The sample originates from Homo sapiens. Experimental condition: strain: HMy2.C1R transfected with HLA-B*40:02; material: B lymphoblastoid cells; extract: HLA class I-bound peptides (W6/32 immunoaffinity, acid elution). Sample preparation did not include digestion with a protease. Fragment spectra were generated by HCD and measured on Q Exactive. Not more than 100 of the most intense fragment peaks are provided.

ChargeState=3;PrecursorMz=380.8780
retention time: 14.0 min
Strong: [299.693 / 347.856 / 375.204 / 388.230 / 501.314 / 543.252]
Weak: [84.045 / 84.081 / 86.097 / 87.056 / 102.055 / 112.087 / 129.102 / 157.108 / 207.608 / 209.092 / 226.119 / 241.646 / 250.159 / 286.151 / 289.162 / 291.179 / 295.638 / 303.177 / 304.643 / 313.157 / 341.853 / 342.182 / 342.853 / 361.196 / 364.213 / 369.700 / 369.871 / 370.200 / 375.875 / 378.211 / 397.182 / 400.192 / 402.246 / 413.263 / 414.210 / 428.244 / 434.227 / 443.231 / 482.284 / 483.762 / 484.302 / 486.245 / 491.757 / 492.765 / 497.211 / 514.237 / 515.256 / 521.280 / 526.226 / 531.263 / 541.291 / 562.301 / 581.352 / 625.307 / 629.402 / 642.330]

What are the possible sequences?
REQEPARRV
Reliability: confident

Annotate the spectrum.
299.693 (y5++), 364.213 (y6++), 428.244 (y7++), 492.765 (y8++), 286.151 (b2+), 414.210 (b3+), 207.608 (b3++), 543.252 (b4+), 434.227 (b7++), 413.263 (y3-NH3+), 484.302 (y4-NH3+), 581.352 (y5-NH3+), 291.179 (y5-NH3++), 483.762 (y8-H2O++), 397.182 (b3-NH3+), 526.226 (b4-NH3+), 515.256 (a4+), 375.204 (p-NH3+++), 84.045 (immonium E-H2O), 102.055 (immonium E), 112.087 (immonium R-NH3)

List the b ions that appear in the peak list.
b2, b3, b4 and b7.